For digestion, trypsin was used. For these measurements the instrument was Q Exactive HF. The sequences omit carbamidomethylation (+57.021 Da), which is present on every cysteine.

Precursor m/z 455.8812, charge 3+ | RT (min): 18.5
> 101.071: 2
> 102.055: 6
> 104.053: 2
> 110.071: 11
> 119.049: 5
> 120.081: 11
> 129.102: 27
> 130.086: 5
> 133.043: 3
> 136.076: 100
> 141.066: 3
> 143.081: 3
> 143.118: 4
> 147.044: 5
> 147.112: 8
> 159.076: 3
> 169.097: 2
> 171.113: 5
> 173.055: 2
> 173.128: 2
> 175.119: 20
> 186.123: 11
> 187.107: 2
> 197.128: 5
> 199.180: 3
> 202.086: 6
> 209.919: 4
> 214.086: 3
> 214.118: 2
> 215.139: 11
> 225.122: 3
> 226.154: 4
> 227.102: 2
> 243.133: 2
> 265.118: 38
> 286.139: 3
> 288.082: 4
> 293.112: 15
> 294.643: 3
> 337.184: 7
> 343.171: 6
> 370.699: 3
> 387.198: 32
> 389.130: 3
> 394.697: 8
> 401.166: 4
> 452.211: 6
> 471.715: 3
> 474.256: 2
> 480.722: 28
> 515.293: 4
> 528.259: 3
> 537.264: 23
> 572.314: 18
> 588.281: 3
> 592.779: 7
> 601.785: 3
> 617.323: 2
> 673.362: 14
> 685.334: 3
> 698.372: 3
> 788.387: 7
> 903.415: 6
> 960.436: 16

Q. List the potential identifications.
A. YELGDDTGKPDR
Match probability: 0.99

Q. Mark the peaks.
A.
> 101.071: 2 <unknown>
> 102.055: 6 <imm(E)>
> 104.053: 2 <unknown>
> 110.071: 11 <unknown>
> 119.049: 5 <unknown>
> 120.081: 11 <unknown>
> 129.102: 27 <unknown>
> 130.086: 5 <unknown>
> 133.043: 3 <unknown>
> 136.076: 100 <imm(Y)>
> 141.066: 3 <internal-TG-18>
> 143.081: 3 <unknown>
> 143.118: 4 <internal-LG-28>
> 147.044: 5 <unknown>
> 147.112: 8 <unknown>
> 159.076: 3 <internal-TG>
> 169.097: 2 <unknown>
> 171.113: 5 <internal-LG>
> 173.055: 2 <internal-GD>
> 173.128: 2 <unknown>
> 175.119: 20 <y1>
> 186.123: 11 <internal-GK>
> 187.107: 2 <unknown>
> 197.128: 5 <unknown>
> 199.180: 3 <unknown>
> 202.086: 6 <unknown>
> 209.919: 4 <unknown>
> 214.086: 3 <unknown>
> 214.118: 2 <unknown>
> 215.139: 11 <internal-EL-28>
> 225.122: 3 <internal-EL-18>
> 226.154: 4 <internal-KP>
> 227.102: 2 <unknown>
> 243.133: 2 <internal-EL>
> 265.118: 38 <a2>
> 286.139: 3 <internal-LGD>
> 288.082: 4 <internal-GDD>
> 293.112: 15 <b2>
> 294.643: 3 <unknown>
> 337.184: 7 <y6^2+>
> 343.171: 6 <unknown>
> 370.699: 3 <unknown>
> 387.198: 32 <y3>
> 389.130: 3 <internal-GDDT>
> 394.697: 8 <y7^2+>
> 401.166: 4 <internal-LGDD>
> 452.211: 6 <y8^2+>
> 471.715: 3 <y9-18^2+>
> 474.256: 2 <unknown>
> 480.722: 28 <y9^2+>
> 515.293: 4 <y4>
> 528.259: 3 <y10-18^2+>
> 537.264: 23 <y10^2+>
> 572.314: 18 <y5>
> 588.281: 3 <unknown>
> 592.779: 7 <y11-18^2+>
> 601.785: 3 <y11^2+>
> 617.323: 2 <unknown>
> 673.362: 14 <y6>
> 685.334: 3 <unknown>
> 698.372: 3 <unknown>
> 788.387: 7 <y7>
> 903.415: 6 <y8>
> 960.436: 16 <y9>